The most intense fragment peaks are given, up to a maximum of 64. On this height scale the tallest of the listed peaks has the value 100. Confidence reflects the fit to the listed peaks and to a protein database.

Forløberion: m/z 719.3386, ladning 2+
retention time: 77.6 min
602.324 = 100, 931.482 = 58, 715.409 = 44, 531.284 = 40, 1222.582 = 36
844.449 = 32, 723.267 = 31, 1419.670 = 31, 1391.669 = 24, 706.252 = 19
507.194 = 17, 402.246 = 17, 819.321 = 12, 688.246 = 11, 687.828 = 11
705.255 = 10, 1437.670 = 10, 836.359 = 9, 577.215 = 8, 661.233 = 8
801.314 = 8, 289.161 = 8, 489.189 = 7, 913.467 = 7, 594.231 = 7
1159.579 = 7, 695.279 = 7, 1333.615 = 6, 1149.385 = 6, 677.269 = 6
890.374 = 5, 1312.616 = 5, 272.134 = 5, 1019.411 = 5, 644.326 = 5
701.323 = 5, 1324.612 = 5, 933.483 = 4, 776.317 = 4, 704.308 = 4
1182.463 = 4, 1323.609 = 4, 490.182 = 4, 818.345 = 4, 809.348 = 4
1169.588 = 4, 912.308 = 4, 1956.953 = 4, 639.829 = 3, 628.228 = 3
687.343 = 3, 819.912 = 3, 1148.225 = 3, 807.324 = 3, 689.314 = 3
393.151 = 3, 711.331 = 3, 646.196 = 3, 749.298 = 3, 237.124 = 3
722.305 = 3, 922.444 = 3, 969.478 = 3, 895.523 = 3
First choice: M[Oxidation]GNTSSERAALER
Match confidence: 0.90
Next best: none in contention
Calculated monoisotopic mass: 1436.6678 Da
Precursor mass error: -3.6 ppm
Matched intensity: 19%
Bonds covered: 3 of 12
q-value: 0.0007
Precursor neutral mass: 1436.663 Da
Residues whose order the peaks leave open: M1-S5, R8-R13
Assignments:
931.482: y8
715.409: y6
844.449: y7
913.467: y8-H2O

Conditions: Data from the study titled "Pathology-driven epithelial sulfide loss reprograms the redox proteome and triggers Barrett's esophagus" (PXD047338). The sample was prepared from Homo sapiens. Sample conditions: material: esophageal biopsy. For digestion, trypsin was used. Instrument for these spectra: timsTOF Pro 2.